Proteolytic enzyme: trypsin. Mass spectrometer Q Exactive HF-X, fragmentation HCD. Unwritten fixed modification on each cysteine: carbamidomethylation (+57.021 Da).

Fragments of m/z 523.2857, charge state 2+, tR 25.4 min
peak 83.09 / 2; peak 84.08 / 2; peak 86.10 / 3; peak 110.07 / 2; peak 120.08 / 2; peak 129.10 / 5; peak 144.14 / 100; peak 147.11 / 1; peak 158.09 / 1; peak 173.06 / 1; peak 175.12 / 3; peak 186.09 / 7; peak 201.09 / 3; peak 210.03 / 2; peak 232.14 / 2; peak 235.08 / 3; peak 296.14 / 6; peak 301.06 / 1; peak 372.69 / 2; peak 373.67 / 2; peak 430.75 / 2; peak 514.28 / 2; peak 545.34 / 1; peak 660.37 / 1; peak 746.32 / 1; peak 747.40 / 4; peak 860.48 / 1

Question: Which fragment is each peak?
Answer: 84.08 immonium K-NH3, 86.10 immonium L/I, 158.09 a2+, 175.12 y1+, 186.09 b2+, 430.75 y7++, 514.28 p-H2O++, 545.34 y4+, 660.37 y5+, 747.40 y6+, 860.48 y7+

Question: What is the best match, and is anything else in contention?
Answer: ANISDLKER (99%)

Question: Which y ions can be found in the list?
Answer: y1, y4, y5, y6 and y7.

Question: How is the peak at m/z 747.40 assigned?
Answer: The ion y6+ gives the peak at m/z 747.40; it corresponds to the last 6 residues (SDLKER), charge 1+.